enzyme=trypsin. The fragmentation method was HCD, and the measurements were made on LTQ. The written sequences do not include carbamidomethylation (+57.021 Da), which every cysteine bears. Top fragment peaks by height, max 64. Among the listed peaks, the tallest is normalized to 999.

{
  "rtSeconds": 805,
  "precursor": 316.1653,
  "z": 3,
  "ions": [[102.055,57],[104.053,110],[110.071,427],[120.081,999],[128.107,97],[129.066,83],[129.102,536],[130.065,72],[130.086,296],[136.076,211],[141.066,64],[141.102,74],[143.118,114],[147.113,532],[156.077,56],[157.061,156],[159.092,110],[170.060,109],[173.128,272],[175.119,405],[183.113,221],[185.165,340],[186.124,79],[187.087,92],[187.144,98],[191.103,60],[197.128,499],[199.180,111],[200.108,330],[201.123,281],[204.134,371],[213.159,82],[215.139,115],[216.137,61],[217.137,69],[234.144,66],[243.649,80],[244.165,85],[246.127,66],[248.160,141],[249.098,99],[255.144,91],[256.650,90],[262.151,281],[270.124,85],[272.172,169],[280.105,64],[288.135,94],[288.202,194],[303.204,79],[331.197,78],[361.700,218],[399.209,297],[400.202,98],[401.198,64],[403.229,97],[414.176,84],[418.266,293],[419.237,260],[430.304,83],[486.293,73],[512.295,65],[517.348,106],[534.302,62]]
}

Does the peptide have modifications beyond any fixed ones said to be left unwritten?
No, none.

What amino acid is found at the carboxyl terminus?
K, that is, lysine.

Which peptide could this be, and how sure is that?
FEHMVVGK (99%)

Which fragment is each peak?
102.06 imm E
104.05 imm M
110.07 imm H
120.08 imm F
129.10 y1-H2O
130.09 y1-NH3
147.11 y1
186.12 y2-H2O
204.13 y2
303.20 y3
414.18 b3